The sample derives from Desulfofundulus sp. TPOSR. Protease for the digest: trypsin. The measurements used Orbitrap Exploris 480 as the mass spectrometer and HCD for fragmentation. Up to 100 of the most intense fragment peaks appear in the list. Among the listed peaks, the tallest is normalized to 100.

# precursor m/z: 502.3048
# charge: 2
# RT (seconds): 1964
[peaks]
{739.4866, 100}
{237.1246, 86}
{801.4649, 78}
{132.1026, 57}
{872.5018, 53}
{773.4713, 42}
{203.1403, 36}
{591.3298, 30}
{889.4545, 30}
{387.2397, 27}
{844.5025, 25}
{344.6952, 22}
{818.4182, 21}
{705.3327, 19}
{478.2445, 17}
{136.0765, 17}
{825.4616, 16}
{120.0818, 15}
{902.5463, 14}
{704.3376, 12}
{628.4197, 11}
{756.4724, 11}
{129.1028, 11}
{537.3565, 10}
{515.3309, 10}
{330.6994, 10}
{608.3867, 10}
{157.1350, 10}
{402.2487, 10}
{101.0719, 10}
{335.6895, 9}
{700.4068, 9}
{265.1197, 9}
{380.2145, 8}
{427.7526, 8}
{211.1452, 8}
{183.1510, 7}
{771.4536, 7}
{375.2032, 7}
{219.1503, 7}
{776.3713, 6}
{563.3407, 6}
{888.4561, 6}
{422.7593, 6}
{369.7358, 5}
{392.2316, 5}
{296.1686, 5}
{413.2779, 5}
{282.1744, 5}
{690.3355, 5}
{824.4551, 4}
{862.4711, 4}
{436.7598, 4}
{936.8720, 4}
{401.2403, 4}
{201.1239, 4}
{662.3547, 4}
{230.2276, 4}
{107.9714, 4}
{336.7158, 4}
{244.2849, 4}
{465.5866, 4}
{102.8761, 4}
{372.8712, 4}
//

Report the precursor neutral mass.
Evaluating 2 × (m/z − 1.00728) gives 1002.595 Da.

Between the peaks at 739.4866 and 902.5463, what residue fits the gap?
The gap comes to 163.0597. The residue that fits is tyrosine (Y), residue mass 163.0633.

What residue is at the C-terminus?
Residue: leucine or isoleucine (L/I).

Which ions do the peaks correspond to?
y1 +L	132.10
y2 +A	203.14
y4 +PL	413.28
y7 +GRL	739.49
y8 +Y	902.55
b2 +TY	265.12
b4 +GR	478.24
b5 +L	591.33
b5²⁺	296.17
b6²⁺ +P	344.70
b7 +L	801.46
b7²⁺	401.24
b8 +A	872.50
b8²⁺	436.76
b6-H2O²⁺	335.69
b7-H2O²⁺	392.23
b8-H2O²⁺	427.75
a2	237.12
a7	773.47
int(LP-CO)	183.15
int(LP)	211.15
immonium Y	136.08

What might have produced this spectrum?
* TYGRLPLAL	confident

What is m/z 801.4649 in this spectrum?
That peak, m/z 801.4649, is b7: the first 7 residues (TYGRLPL), charge 1+.

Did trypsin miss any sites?
Cleavage was missed after R4, for a total of 1.

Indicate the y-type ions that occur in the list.
y1, y2, y4, y7 and y8.